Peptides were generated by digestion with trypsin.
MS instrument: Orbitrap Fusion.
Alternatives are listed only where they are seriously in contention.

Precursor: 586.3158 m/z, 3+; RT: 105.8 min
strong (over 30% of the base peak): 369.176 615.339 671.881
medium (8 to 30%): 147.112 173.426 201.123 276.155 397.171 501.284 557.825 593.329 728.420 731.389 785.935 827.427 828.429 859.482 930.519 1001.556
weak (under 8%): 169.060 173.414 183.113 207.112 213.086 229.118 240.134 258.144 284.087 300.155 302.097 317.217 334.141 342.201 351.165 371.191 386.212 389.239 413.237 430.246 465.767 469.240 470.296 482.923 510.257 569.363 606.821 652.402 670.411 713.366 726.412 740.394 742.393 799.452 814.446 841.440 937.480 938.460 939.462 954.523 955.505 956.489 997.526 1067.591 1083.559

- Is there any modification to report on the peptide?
  No.

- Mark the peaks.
  671.881 -> y12(2+), 615.339 -> y11(2+), 557.825 -> y10(2+), 201.123 -> internal-DI-CO, 397.171 -> b4-H2O, 501.284 -> y9(2+), 930.519 -> y8, 728.420 -> y13(2+), 1001.556 -> y9, 731.389 -> y6, 147.112 -> y1, 276.155 -> y2, 859.482 -> y7, 785.935 -> y14(2+), 229.118 -> internal-DI, 284.087 -> b3-H2O, 342.201 -> internal-DIL, 258.144 -> y2-H2O, 300.155 -> internal-DLA, 814.446 -> y15(2+), 169.060 -> b2-H2O, 389.239 -> y3, 465.767 -> y8(2+), 510.257 -> b5-H2O, 371.191 -> internal-DLAA, 606.821 -> y11-NH3(2+), 302.097 -> b3, 413.237 -> internal-LDLA, 430.246 -> y7(2+)

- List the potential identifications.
  EGDILDLAAKDNIIEK
Certainty: very high
Further peaks fit a co-eluting peptide: KLVEVTEQSFFEGIK/3 at m/z 585.32, with 317.217 -> y3, 470.296 -> b4, 569.363 -> b5, 593.329 -> y5, 670.411 -> b6, 740.394 -> y6, 799.452 -> b7, 827.427 -> y7